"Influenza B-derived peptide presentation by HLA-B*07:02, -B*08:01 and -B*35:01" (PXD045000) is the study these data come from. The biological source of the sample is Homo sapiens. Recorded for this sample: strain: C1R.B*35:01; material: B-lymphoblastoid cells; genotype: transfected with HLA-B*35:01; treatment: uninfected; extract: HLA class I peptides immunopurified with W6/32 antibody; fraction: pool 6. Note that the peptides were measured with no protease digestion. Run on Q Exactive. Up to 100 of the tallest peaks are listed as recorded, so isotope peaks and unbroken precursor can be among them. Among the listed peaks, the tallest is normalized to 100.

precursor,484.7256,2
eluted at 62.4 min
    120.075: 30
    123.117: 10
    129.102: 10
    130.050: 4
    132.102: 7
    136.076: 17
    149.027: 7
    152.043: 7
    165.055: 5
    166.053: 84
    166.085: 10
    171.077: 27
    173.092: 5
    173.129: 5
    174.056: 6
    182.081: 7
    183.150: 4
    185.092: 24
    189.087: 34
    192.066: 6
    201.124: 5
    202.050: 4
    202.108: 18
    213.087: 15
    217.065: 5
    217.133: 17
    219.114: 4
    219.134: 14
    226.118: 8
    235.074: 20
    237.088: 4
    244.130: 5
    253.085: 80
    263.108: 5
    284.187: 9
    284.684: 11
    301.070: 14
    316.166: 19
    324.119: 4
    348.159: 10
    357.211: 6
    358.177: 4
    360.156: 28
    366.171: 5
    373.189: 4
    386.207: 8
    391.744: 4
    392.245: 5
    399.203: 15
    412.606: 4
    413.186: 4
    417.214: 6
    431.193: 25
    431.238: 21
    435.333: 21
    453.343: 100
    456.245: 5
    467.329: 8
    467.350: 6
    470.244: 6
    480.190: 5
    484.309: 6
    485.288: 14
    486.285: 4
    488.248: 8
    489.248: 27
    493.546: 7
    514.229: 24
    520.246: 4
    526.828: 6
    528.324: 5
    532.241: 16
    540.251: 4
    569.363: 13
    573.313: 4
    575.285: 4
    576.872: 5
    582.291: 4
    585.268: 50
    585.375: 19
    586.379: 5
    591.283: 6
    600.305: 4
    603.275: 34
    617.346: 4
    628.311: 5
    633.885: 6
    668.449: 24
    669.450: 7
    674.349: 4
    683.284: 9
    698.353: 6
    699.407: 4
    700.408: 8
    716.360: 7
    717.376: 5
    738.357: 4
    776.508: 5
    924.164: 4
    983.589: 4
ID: DPFATALSM[Oxidation] - 99%
Error: +4.7 ppm | Share of listed intensity explained: 43% | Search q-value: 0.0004 | Organism: Homo sapiens | Precursor neutral mass: 967.437 Da
What each peak is: 166.053 -> y1; 185.092 -> a2; 189.087 -> y2-CH4SO; 213.087 -> b2; 226.118 -> ATA-H2O internal; 235.074 -> y2-H2O; 244.130 -> ATA internal; 253.085 -> y2; 316.166 -> PFA internal; 348.159 -> y3-H2O; 357.211 -> ATAL internal; 360.156 -> b3; 366.171 -> y3; 413.186 -> b4-H2O; 417.214 -> PFAT internal; 431.193 -> b4; 488.248 -> PFATA internal; 514.229 -> b5-H2O; 520.246 -> y5-H2O; 532.241 -> b5; 575.285 -> a6; 585.268 -> b6-H2O; 591.283 -> y6-H2O; 603.275 -> b6; 698.353 -> b7-H2O; 716.360 -> b7